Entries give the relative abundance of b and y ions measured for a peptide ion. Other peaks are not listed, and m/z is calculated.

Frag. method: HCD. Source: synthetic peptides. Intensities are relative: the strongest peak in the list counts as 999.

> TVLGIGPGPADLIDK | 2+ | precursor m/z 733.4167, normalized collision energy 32
147.113 140 y1
201.123 501 b2
262.140 78 y2
314.207 84 b3
371.229 397 b4
463.253 94 y9^2+
484.313 60 b5
488.308 85 y4
491.764 145 y10^2+
633.359 117 y13^2+
771.425 121 y7
828.446 116 y8
925.499 618 y9
982.520 999 y10
1095.604 113 y11
1152.626 282 y12
1265.710 139 y13

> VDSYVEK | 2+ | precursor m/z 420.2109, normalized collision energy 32
147.113 404 y1
215.103 386 b2
276.155 635 y2
302.135 33 b3
375.224 470 y3
465.198 149 b4
625.319 672 y5
740.346 999 y6

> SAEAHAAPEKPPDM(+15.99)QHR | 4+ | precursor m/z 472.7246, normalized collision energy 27
159.076 369 b2
284.130 108 b6^2+
319.648 69 b7^2+
417.536 154 y10^3+
448.706 431 y7^2+
510.581 314 y13^3+
512.753 96 y8^2+
534.260 149 y14^3+
571.927 198 b16^3+
577.274 999 y15^3+
577.275 999 y9^2+
593.796 82 b12^2+
600.953 657 y16^3+
625.801 559 y10^2+
638.289 199 b7
661.320 153 y11^2+
696.838 151 y12^2+
896.404 85 y7

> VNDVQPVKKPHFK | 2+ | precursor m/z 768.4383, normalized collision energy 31
147.113 38 y1
214.119 139 b2
294.181 136 y2
329.146 915 b3
428.214 291 b4
431.240 42 y3
490.806 105 y8^2+
528.293 595 y4
554.835 18 y9^2+
556.273 113 b5
604.369 100 y10^2+
621.851 52 b11^2+
656.388 169 y5
661.883 64 y11^2+
695.385 49 b12^2+
718.904 83 y12^2+
752.394 29 b7
784.483 109 y6
883.551 53 y7
980.604 999 y8
1008.584 81 b9
1108.663 65 y9
1207.731 36 y10
1242.695 42 b11
1322.758 29 y11

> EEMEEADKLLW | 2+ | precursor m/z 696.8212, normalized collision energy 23
205.097 999 y1
259.092 250 b2
318.181 293 y2
390.133 102 b3
431.265 16 y3
481.692 12 b8^2+
502.258 14 y8^2+
519.176 57 b4
538.234 102 b9^2+
559.360 42 y4
567.779 116 y9^2+
594.776 111 b10^2+
632.300 6 y10^2+
648.218 49 b5
674.387 111 y5
719.255 51 b6
745.424 215 y6
834.282 44 b7
874.467 231 y7
962.377 104 b8
1003.509 193 y8
1075.461 399 b9
1134.550 184 y9
1188.545 870 b10

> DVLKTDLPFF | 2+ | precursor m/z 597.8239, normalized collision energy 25
166.086 466 y1
215.103 166 b2
279.168 13 b5^2+
313.155 132 y2
328.187 35 b3
393.224 47 b7^2+
410.207 559 y3
441.750 338 b8^2+
456.282 13 b4
490.776 23 y8^2+
515.284 19 b9^2+
523.292 22 y4
557.329 12 b5
672.356 84 b6
739.366 19 y6
785.440 999 b7
867.461 98 y7
882.493 46 b8
980.545 210 y8
1029.562 279 b9

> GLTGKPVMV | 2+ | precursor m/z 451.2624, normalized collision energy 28
118.086 615 y1
171.113 434 b2
249.127 431 y2
272.160 102 b3
287.175 139 y5^2+
348.195 15 y3
366.210 35 y7^2+
392.723 18 b8^2+
445.248 494 y4
457.277 65 b5
573.343 88 y5
630.364 331 y6
653.398 556 b7
731.412 999 y7
784.439 398 b8